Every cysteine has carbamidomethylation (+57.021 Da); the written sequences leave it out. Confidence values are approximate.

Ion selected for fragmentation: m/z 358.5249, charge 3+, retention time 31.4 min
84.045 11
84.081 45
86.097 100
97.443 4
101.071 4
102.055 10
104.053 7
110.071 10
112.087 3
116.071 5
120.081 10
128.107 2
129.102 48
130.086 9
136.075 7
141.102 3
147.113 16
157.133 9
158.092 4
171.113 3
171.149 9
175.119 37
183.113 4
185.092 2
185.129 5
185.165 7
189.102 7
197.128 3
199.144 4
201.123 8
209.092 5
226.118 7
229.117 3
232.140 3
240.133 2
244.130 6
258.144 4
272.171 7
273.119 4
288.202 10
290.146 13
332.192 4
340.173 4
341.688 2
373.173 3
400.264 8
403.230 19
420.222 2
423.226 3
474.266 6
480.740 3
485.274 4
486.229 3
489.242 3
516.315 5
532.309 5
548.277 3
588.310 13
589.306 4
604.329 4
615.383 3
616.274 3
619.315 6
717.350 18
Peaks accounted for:
  84.045 E-H2O immonium
  84.081 K-NH3 immonium
  86.097 L/I immonium
  102.055 E immonium
  112.087 R-NH3 immonium
  158.092 y1-NH3
  175.119 y1
  201.123 a2
  229.117 b2
  273.119 y2-NH3
  290.146 y2
  373.173 internal DKE
  403.230 y3
  423.226 y7^2
  474.266 y4
  480.740 y8^2
  588.310 y5
  717.350 y6
Peptide: LDKENAIDR (confidence 0.50); or LDKENALDR (confidence 0.50)
The I/L forms fit the peaks equally well.
Measured neutral mass: 1072.553 Da

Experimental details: Taxon: Mus musculus. Protein cleavage by trypsin. Mass spectrometer Q Exactive Plus, fragmentation HCD.